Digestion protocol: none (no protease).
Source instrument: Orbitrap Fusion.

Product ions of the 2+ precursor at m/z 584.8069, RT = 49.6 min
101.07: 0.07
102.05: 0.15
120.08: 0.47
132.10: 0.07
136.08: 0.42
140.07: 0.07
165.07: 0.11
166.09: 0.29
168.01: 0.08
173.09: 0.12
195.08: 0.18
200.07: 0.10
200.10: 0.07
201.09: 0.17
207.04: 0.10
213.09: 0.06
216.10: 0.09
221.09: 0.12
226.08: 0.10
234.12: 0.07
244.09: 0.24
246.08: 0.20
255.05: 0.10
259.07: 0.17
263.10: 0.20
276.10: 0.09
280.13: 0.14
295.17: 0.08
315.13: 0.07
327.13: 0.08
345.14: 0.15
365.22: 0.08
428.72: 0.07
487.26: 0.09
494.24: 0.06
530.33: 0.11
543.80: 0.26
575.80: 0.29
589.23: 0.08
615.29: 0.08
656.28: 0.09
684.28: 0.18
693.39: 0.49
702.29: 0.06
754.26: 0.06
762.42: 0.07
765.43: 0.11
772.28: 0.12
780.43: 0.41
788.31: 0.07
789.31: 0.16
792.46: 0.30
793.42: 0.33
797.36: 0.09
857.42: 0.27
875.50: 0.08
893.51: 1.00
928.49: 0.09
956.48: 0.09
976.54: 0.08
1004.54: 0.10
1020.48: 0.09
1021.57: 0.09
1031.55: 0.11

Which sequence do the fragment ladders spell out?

With a charge of 2+, the precursor at m/z 584.8069 amounts to 1167.599 Da as a neutral molecule.

y series | from C-terminus | start H2O + H+ (19.018):
y1 132.10: +113.08 = L/I
y ion 530.33: +398.23 = a gap of unknown composition
y ion 693.39: +163.06 = Y
y ion 792.46: +99.07 = V
y ion 893.51: +101.05 = T
y ion 1021.57: +128.06 = Q
Last y ion to whole peptide (MH+): 147.04 = M(+15.99)

Reading, N- to C-terminus: M(+15.99)QTVY<398.23>L (unresolved stretches are given as masses). L is written for L/I.

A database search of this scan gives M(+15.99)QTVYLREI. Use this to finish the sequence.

398.23 = LRE (calculated 398.228)
The whole peptide comes to 1167.596 Da, against 1167.599 measured.

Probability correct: 99%
Fragment matches: 893.51 is y7 | 693.39 is y5 | 136.08 is Y immonium | 792.46 is y6 | 575.80 is prec-H2O 2+ | 259.07 is b2-NH3 | 102.05 is E immonium | 530.33 is y4 | 1004.54 is y8-NH3 | 1021.57 is y8 | 276.10 is b2 | 1020.48 is b8-NH3 | 875.50 is y7-H2O | 132.10 is y1 | 101.07 is Q immonium